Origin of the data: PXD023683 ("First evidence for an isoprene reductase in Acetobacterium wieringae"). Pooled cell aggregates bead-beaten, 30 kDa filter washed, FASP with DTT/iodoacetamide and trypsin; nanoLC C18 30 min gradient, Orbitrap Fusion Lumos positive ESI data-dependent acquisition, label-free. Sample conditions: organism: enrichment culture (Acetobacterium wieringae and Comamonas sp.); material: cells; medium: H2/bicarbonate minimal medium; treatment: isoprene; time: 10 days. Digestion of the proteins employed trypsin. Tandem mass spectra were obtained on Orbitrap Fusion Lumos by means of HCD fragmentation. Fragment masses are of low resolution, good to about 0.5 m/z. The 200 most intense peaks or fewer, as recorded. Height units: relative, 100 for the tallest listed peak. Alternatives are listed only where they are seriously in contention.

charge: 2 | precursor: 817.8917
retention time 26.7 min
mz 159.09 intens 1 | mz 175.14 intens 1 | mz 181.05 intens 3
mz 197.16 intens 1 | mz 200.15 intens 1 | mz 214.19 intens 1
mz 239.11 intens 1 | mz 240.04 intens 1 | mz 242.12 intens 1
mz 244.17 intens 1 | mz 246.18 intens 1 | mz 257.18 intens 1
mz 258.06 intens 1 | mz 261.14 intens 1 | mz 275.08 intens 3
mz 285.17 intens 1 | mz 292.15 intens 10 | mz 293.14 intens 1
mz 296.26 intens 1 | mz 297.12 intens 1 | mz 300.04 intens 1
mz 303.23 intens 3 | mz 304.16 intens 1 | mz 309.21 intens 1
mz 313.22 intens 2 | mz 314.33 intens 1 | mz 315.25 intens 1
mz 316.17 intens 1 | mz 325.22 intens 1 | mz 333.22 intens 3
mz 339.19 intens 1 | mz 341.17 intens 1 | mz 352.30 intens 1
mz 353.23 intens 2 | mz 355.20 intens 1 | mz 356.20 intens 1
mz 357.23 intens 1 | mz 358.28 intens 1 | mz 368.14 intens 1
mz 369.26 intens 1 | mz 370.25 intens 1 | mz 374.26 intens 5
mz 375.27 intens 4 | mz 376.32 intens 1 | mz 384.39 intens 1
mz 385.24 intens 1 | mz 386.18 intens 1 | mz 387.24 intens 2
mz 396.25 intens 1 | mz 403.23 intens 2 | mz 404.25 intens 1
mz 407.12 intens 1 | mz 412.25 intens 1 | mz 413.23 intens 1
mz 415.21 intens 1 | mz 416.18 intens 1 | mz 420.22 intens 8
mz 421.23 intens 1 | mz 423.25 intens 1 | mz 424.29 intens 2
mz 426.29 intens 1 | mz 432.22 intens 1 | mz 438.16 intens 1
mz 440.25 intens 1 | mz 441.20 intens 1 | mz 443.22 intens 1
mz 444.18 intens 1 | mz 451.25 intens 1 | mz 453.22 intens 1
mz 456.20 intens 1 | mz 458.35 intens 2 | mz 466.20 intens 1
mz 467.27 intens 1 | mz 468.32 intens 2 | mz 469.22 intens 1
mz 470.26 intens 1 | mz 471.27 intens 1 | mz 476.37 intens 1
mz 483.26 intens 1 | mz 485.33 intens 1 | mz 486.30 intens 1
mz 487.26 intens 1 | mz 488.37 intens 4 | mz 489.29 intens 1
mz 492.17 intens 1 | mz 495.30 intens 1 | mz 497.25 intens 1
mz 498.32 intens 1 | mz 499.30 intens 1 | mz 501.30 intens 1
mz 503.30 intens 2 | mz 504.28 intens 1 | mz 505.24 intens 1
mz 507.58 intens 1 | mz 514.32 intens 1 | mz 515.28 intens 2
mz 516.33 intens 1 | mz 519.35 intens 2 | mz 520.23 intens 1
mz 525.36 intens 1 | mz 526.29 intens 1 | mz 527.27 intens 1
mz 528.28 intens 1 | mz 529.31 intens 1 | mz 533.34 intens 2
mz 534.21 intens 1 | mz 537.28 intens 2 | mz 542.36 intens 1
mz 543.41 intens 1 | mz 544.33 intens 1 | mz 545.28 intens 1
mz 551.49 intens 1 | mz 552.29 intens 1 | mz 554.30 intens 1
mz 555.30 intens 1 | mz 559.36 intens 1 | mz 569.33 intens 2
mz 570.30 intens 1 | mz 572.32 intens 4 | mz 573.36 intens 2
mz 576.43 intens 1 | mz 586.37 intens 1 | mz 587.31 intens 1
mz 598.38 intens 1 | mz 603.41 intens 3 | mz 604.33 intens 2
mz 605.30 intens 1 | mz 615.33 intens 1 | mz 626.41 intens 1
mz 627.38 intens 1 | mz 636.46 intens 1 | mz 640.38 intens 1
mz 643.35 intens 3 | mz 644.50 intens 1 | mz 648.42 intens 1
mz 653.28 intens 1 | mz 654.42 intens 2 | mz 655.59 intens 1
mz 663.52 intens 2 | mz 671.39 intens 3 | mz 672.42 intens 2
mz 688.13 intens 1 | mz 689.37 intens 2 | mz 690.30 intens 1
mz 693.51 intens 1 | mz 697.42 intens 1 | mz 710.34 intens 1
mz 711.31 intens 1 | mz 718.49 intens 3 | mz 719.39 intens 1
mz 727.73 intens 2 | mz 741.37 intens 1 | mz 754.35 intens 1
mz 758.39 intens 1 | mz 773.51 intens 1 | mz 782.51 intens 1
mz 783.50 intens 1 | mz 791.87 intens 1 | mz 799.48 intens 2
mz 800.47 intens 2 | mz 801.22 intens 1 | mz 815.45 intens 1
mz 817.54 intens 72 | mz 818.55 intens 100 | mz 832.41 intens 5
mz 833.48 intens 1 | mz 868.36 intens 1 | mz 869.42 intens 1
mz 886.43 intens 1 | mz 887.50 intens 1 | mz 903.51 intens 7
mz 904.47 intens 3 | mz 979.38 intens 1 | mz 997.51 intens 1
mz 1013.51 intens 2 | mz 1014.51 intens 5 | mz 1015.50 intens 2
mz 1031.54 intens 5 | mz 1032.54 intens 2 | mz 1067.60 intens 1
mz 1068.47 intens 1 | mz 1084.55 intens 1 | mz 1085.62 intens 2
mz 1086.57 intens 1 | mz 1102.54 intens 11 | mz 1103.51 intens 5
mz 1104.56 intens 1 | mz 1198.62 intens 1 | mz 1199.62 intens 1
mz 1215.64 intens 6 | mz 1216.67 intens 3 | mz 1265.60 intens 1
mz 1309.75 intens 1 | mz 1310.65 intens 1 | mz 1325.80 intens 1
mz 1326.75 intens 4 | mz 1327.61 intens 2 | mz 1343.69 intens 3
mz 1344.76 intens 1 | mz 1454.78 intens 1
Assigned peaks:
y2: 261.14
y3: 375.27
y4: 488.37
y5: 603.41
y6: 718.49
y7: 832.41
y8: 903.51
y9: 1031.54
y10: 1102.54
y11: 1215.64
y12: 1343.69
b2: 292.15
b3: 420.22
b4: 533.34
b5: 604.33
y2-NH3: 244.17
y3-H2O: 357.23
y4-NH3: 471.27
y7-NH3: 815.45
y8-NH3: 886.43
y9-H2O: 1013.51
y10-H2O: 1084.55
y11-NH3: 1198.62
y13-NH3: 1454.78
b2-NH3: 275.08
b3-NH3: 403.23
b4-H2O: 515.28
a5: 576.43
y3 M+1: 376.32
b3-NH3 M+1: 404.25
b3 M+1: 421.23
y4 M+1: 489.29
b4 M+1: 534.21
b5 M+1: 605.30
y6 M+1: 719.39
y7 M+1: 833.48
y8-NH3 M+1: 887.50
y8 M+1: 904.47
y10 M+1: 1103.51
y11-NH3 M+1: 1199.62
y11 M+1: 1216.67
y12 M+1: 1344.76
Candidates, best first:
* YQQLAQANDDLNNK (confidence 0.99)
Chemical formula: C68H107N21O26
Calculated mass: 1633.7696 Da
Precursor mass error: -0.5 ppm
Matched intensity: 24%
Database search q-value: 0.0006
Precursor neutral mass: 1633.769 Da
Order taken from the database: Y1-Q2, N13-K14